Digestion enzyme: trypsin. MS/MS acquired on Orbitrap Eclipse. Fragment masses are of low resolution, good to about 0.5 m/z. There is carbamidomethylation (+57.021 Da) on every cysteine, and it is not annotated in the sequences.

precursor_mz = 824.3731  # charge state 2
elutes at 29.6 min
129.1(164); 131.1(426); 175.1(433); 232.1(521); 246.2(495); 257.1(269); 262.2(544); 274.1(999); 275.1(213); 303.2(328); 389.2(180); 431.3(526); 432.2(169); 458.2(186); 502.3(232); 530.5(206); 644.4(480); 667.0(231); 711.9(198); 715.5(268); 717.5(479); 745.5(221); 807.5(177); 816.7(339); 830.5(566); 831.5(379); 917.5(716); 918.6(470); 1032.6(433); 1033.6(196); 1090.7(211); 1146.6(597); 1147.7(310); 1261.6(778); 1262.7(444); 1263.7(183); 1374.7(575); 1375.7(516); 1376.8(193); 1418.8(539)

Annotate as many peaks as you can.
175.1 = y1 +R, 303.2 = y2 +Q, 431.3 = y3 +Q, 530.5 = y4 +V, 644.4 = y5 +N, 830.5 = y7 +GE, 917.5 = y8 +S, 1032.6 = y9 +D, 1146.6 = y10 +N, 1261.6 = y11 +D, 1374.7 = y12 +L, 274.1 = b2 +LC, 502.3 = b4 +LD, 246.2 = a2, 432.2 = y3 isotope, 831.5 = y7 isotope, 918.6 = y8 isotope, 1033.6 = y9 isotope, 1147.7 = y10 isotope, 1262.7 = y11 isotope, 1375.7 = y12 isotope

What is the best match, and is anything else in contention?
LCLDNDSGENVQQR
Chance of being right: 99%

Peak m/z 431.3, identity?
At m/z 431.3: y3, corresponding to the last 3 residues (QQR), charge 1+.

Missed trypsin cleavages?
No, none.

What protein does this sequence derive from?
Uncharacterized protein (TGME49_273640, S8F596), residues 235 to 248.

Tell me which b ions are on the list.
b2 and b4.